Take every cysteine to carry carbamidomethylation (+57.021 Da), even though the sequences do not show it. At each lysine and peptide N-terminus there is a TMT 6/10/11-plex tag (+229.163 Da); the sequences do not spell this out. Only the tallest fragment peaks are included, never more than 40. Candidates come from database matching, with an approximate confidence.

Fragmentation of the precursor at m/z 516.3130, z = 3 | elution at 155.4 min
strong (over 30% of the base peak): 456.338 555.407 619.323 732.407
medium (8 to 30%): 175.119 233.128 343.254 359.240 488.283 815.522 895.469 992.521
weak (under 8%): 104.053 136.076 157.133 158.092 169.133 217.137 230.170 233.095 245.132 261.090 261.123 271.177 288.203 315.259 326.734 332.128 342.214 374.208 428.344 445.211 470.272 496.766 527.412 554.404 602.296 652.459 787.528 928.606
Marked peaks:
- y_1, 175.12
- y_2, 288.20
- y_3, 359.24
- y_4, 488.28
- y_5, 619.32
- y_6, 732.41
- y_7, 895.47
- y_8, 992.52
- y_8^2, 496.77
- b_1, 343.25
- b_2, 456.34
- b_3, 555.41
- b_4, 652.46
- b_5, 815.52
- b_6, 928.61
- y_1-NH3, 158.09
- y_2-NH3, 271.18
- y_3-NH3, 342.21
- y_4-H2O, 470.27
- y_5-NH3, 602.30
- a_1, 315.26
- a_2, 428.34
- a_3, 527.41
- a_5, 787.53
- int. LM-CO, 217.14
- int. ME-CO, 233.10
- int. PY-CO, 233.13
- int. LM, 245.13
- int. ME, 261.09
- int. PY, 261.12
- int. MEA, 332.13
- int. PYL, 374.21
- int. LMEA, 445.21
- immonium M, 104.05
- immonium Y, 136.08
- cleaved tag, 230.17
Candidate peptides:
1. LLVPYLMEAIR - 99%
Modified residues: only the fixed ones
Molecular formula: C70[13C]4H124N15[15N]O17S
Theoretical neutral mass: 1545.9156 Da
Error: +1.0 ppm
Cleavages seen: 10 of 10
Organism: Felis catus
Stretches of unproven order: none

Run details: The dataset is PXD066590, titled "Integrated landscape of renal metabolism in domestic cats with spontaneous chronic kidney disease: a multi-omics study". Taxon: Felis catus. Sample conditions: material: kidney medulla. For digestion, trypsin was used. The mass spectrometer was Orbitrap Fusion Lumos.